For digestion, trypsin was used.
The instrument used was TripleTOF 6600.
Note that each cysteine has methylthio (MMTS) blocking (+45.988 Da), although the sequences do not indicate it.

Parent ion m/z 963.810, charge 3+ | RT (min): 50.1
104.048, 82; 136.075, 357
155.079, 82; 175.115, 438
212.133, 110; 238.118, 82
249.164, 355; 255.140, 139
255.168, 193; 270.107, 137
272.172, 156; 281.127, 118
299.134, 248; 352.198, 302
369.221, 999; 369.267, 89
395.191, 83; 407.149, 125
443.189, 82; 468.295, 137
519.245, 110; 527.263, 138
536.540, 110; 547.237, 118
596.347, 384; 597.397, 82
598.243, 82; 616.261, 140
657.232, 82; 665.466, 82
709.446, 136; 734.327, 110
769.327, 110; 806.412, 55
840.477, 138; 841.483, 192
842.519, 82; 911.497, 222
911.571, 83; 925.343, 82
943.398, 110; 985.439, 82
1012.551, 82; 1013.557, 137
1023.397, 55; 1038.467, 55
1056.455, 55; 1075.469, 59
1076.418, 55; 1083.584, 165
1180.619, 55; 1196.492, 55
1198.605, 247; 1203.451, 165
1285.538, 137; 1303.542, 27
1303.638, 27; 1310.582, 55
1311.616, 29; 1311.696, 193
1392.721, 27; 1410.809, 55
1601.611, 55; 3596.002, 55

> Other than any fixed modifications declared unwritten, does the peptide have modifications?
No modification to report.

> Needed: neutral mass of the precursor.
Applying (m/z − 1.00728) × 3 yields 2888.408 Da.

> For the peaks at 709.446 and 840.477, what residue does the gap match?
A residue mass of 131.040, that of methionine (M), matches the observed gap of 131.031.

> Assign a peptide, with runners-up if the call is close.
YIPSNTFSYYDQVLDATAMLGAVPPR, 0.99

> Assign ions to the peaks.
ion	m/z
immonium Y	136.075
y1	175.115
a2	249.164
y2-NH3	255.140
y2	272.172
internal PSN-H2O	281.127
internal PSN	299.134
y3-NH3	352.198
y3	369.221
internal YDQ	407.149
y4	468.295
y6	596.347
y7	709.446
y8	840.477
y9	911.497
y10	1012.551
b9-NH3	1056.455
y11	1083.584
y12-H2O	1180.619
y12	1198.605
y13	1311.696
y14-H2O	1392.721
y14	1410.809

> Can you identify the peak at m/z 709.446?
It is y7 at m/z 709.446: the last 7 residues (LGAVPPR), charge 1+.

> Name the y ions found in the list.
y1, y2, y3, y4, y6, y7, y8, y9, y10, y11, y12, y13 and y14.

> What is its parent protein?
5-methyltetrahydropteroyltriglutamate--homocysteine S-methyltransferase (COLO4_28609, A0A1R3HJE1), residues 56 to 81.

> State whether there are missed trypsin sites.
Zero missed sites.